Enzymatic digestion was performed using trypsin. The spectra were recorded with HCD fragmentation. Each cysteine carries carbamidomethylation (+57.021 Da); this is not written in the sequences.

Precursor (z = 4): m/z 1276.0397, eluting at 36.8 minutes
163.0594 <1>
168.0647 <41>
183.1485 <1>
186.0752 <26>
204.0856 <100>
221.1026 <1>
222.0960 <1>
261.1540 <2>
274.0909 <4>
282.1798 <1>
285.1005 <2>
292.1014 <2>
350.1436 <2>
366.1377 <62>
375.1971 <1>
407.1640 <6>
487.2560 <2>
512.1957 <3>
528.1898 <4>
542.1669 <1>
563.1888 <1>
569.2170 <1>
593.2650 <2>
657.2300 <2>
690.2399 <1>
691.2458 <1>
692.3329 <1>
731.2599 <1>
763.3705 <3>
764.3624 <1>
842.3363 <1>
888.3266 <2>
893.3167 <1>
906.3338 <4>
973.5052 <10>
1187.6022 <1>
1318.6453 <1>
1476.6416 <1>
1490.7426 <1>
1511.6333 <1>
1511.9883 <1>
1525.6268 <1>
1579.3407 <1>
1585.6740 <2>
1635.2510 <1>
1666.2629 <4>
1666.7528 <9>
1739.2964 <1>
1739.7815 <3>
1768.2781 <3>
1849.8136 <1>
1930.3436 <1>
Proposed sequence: unassigned
Measured neutral mass: 5100.130 Da